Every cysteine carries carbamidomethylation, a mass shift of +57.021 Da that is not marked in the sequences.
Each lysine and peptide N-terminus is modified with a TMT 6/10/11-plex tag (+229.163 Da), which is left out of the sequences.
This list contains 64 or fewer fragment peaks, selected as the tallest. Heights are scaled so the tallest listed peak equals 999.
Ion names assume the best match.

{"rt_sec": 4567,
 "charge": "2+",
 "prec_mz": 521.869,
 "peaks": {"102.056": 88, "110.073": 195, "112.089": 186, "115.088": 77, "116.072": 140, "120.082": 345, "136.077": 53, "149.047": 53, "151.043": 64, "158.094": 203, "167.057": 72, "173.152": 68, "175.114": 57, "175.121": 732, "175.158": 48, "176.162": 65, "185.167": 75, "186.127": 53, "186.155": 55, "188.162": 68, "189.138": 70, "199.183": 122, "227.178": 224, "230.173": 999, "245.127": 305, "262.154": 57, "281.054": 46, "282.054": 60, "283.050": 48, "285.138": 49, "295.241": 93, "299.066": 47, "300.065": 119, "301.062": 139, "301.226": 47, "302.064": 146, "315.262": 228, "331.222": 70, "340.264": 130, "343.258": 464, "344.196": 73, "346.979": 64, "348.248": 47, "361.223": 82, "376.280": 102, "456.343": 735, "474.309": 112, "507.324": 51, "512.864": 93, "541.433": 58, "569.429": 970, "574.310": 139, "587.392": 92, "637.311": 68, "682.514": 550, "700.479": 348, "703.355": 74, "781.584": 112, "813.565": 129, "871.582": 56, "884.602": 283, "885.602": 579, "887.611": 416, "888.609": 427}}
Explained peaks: 175.121 = y1 +R | 262.154 = y2 +S | 361.223 = y3 +V | 474.309 = y4 +L | 587.392 = y5 +I | 700.479 = y6 +L | 343.258 = b1 +L | 456.343 = b2 +L | 569.429 = b3 +I | 682.514 = b4 +L | 781.584 = b5 +V | 158.094 = y1-NH3 | 245.127 = y2-NH3 | 344.196 = y3-NH3 | 315.262 = a1 | 541.433 = a3 | 512.864 = parent-H2O 2+ | 199.183 = int(LI-CO) | 227.178 = int(LI) | 340.264 = int(LIL) | 112.089 = immonium R-NH3 | 230.173 = tag ion
Possible peptides: {"LLILVSR": "95%"}
Matched intensity: 58%
Cleavages seen: 6 of 6
Precursor neutral mass: 1041.723 Da

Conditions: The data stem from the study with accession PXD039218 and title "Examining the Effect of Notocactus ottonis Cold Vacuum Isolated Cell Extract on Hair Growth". The sample: organism: Mus musculus; material: skin; treatment: vehicle (propylene glycol, ethanol, water); time: 1 week; fraction: 4. The digest was prepared with trypsin. The peptide ions were fragmented by HCD; the mass spectrometer was Q Exactive.